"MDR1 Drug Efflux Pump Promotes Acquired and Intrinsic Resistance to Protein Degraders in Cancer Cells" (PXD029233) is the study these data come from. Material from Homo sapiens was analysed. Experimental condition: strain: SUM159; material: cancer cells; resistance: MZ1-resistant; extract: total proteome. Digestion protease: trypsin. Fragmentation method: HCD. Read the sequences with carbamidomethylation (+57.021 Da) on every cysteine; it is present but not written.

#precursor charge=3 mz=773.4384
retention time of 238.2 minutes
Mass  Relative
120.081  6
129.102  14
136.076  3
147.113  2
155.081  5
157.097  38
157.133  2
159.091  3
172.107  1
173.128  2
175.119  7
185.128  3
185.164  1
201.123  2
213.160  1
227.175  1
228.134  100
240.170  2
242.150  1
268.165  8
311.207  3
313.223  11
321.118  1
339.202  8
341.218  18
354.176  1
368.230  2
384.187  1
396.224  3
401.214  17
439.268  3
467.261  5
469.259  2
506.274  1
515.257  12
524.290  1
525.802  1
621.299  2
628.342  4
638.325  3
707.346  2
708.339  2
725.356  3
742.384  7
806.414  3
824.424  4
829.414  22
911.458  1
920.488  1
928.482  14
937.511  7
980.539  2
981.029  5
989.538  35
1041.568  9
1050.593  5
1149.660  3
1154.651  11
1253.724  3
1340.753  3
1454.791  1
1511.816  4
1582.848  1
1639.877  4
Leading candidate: [Carbamyl]-IAIPGLAGAGNSVLLVSNLNPER, highly likely, 90%
Theoretical neutral mass: 2317.2754 Da; Precursor mass error: +7.7 ppm; Cleavages seen: 18 of 22; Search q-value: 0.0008; Organism: Homo sapiens; Precursor neutral mass: 2317.293 Da; Order taken from the database: P4-A7, P21-E22
Identified fragments:
a1 129.10
int PG 155.08
b1 157.10
int AI-CO 157.13
y1 175.12
int AI 185.13
int VL-CO 185.16
int VL 213.16
int LL 227.18
b2 228.13
int GLA 242.15
int IPG 268.17
a3 313.22
int AIPG 339.20
b3 341.22
y3-NH3 384.19
int PGLAG 396.22
y3 401.21
int PGLAGA 467.26
y4 515.26
y5 628.34
y6-NH3 725.36
y6 742.38
y7 829.41
y8-NH3 911.46
y8 928.48
y20-H2O++ 980.54
y20-NH3++ 981.03
y20++ 989.54
y9 1041.57
y10 1154.65
y11 1253.72
y12 1340.75
y13 1454.79
y14 1511.82
y15 1582.85
y16 1639.88